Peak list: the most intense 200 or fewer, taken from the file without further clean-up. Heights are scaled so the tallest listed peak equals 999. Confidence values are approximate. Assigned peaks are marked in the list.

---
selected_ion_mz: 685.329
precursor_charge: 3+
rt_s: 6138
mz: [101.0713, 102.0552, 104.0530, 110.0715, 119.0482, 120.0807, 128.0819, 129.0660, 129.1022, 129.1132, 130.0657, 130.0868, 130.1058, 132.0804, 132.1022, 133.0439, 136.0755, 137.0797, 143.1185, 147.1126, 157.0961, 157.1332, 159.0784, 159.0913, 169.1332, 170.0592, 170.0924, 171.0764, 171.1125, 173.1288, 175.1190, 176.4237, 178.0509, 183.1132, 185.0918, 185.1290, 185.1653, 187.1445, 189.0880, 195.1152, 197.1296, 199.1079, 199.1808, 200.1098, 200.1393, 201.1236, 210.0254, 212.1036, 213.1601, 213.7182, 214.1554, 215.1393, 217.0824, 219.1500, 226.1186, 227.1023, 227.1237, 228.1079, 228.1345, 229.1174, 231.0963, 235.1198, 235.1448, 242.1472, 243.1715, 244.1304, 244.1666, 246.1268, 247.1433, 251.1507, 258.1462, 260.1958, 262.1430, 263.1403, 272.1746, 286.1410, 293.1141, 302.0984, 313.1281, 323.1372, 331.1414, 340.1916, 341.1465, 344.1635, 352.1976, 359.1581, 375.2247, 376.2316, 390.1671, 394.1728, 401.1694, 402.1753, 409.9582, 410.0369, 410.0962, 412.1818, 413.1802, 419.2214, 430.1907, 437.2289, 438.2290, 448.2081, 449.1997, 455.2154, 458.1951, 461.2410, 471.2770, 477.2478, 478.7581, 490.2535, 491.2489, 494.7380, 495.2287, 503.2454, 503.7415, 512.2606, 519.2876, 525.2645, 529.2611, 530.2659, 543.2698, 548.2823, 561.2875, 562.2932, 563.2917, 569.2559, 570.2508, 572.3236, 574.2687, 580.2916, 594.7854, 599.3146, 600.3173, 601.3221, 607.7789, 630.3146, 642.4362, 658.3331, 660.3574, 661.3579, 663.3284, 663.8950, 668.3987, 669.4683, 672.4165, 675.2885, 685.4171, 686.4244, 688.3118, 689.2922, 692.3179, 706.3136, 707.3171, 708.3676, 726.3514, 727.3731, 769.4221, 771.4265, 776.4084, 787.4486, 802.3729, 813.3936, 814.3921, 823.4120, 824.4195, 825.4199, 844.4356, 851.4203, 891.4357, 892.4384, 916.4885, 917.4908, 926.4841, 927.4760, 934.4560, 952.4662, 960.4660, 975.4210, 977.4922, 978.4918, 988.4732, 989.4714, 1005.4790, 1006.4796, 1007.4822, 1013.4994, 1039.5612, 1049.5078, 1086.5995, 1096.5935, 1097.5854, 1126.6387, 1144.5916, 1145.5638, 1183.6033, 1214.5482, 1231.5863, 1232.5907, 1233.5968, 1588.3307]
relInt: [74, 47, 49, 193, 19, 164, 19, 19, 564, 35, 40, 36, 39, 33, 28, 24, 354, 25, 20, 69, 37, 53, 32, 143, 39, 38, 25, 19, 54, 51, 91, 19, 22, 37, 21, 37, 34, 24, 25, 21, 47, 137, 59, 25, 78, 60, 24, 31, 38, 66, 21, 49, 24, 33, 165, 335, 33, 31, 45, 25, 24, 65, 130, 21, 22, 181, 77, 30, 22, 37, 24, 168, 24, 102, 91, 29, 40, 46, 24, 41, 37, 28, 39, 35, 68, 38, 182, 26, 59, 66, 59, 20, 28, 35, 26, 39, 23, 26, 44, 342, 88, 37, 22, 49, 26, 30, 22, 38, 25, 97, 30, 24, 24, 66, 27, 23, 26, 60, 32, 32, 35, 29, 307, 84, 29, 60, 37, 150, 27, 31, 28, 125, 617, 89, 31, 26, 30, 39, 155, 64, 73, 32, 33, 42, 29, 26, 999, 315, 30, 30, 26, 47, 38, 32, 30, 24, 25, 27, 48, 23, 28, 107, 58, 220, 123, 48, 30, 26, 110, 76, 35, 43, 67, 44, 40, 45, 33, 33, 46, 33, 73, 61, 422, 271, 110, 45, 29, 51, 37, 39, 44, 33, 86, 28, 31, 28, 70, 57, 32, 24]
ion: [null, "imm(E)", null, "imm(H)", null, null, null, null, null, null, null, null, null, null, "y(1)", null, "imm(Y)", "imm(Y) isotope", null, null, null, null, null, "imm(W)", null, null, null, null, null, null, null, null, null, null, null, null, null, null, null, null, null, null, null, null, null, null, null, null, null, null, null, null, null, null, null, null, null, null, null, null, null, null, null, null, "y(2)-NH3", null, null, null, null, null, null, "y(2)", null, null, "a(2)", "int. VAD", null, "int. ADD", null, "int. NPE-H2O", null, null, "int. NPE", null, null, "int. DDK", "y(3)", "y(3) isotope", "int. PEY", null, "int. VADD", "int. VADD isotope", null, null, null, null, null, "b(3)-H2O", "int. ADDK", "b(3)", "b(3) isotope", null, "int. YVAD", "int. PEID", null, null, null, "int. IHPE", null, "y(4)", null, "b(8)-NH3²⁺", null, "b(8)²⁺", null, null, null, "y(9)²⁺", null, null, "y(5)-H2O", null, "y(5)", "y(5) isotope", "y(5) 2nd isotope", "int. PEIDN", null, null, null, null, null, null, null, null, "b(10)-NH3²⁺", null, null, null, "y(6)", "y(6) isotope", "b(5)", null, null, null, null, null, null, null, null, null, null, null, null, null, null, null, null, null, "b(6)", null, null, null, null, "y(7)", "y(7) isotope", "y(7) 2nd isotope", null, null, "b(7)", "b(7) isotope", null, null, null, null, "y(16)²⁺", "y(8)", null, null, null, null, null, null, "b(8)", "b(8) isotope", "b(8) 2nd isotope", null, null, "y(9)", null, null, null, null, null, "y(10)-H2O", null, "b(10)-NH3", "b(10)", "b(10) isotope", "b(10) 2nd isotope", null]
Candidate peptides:
- WIHPEIDNPEYVADDKL | secure
PTMs: none
Chemical formula: C94H136N22O30
Bond coverage: 14 of 16
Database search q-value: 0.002
From protein: Calreticulin (DPMN_030533, A0A9D4RI67)
Protein positions: 290-306

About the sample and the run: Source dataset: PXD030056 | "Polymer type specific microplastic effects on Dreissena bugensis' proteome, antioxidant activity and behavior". The sample under study is from Dreissena rostriformis bugensis. Recorded for this sample: material: digestive gland. Protease: trypsin. MS instrument: Q Exactive HF-X.